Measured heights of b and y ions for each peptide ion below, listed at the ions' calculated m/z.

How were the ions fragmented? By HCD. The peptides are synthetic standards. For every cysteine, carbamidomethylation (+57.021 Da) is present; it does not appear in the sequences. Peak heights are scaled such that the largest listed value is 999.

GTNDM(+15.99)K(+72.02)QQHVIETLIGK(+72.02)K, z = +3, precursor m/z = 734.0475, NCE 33
147.113/284 y1,
159.076/138 b2,
273.119/22 b3,
347.229/141 y2,
388.146/54 b4,
404.250/447 y3,
517.334/255 y4,
605.364/96 y10++,
630.419/87 y5,
669.393/87 y11++,
731.466/203 y6,
733.422/430 y12++,
833.480/250 y13++,
860.509/321 y7,
906.998/110 y14++,
964.512/117 y15++,
973.593/999 y8,
1021.533/77 y16++,
1072.661/158 y9,
1209.720/105 y10,
1337.779/52 y11

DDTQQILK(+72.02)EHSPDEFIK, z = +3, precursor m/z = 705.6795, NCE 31
147.113/999 y1,
204.136/19 y3++,
231.061/705 b2,
260.197/454 y2,
332.109/511 b3,
407.265/213 y3,
460.167/52 b4,
507.759/125 b8++,
536.308/281 y4,
551.264/23 y9++,
572.280/88 b9++,
588.226/377 b5,
651.322/486 y10++,
684.326/76 b11++,
707.864/890 y11++,
748.388/253 y6,
764.406/603 y12++,
790.365/80 b13++,
814.394/38 b7,
828.436/535 y13++,
835.420/618 y7,
942.989/174 y15++,
972.479/328 y8,
1000.502/15 y16++,
1101.521/114 y9,
1301.637/37 y10,
1414.721/221 y11

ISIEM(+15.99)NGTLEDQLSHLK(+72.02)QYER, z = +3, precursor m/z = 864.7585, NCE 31
175.119/436 y1,
201.123/999 b2,
304.162/191 y2,
314.207/138 b3,
443.250/321 b4,
467.225/154 y3,
523.275/121 y7++,
595.283/250 y4,
687.362/109 y10++,
744.876/223 y11++,
761.350/299 b7,
795.400/454 y5,
809.397/473 y12++,
865.939/761 y13++,
908.484/446 y6,
916.463/193 y14++,
944.974/628 y15++,
1045.542/226 y7,
1075.513/98 y17++,
1104.524/14 b10,
1132.575/567 y8,
1245.659/171 y9,
1373.717/112 y10,
1488.744/71 y11,
1730.871/21 y13

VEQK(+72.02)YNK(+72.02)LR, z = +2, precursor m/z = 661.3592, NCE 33
175.119/999 y1,
229.118/251 b2,
288.203/227 y2,
357.177/164 b3,
488.319/177 y3,
602.362/410 y4,
765.425/982 y5,
965.541/693 y6,
1093.600/458 y7,
1222.643/85 y8

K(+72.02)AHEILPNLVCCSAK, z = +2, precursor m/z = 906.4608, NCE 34
147.113/334 y1,
218.150/99 y2,
272.160/90 b2,
305.182/192 y3,
409.219/712 b3,
419.202/155 y7++,
538.262/854 b4,
544.809/81 b9++,
651.346/999 b5,
764.430/918 b6,
975.526/227 b8,
1088.610/173 b9,
1187.678/177 b10

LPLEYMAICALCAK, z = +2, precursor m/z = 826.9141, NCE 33
147.113/174 y1,
211.144/999 b2,
218.150/162 y2,
324.228/197 b3,
378.181/641 y3,
453.271/272 b4,
491.265/264 y4,
562.302/238 y5,
616.334/63 b5,
722.332/483 y6,
747.375/43 b6,
770.372/46 y13++,
818.412/129 b7,
835.416/312 y7,
906.454/568 y8,
931.496/71 b8,
1037.494/449 y9,
1162.563/42 b10,
1200.557/476 y10,
1329.600/338 y11,
1442.684/197 y12

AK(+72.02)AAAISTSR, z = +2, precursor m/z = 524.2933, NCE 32
175.119/568 y1,
262.151/271 y2,
272.160/696 b2,
343.198/259 b3,
363.199/13 y3,
414.235/170 b4,
437.237/80 b9++,
450.231/154 y4,
485.272/75 b5,
488.775/149 y9++,
563.315/171 y5,
634.352/228 y6,
705.389/565 y7,
776.426/999 y8,
873.468/70 b9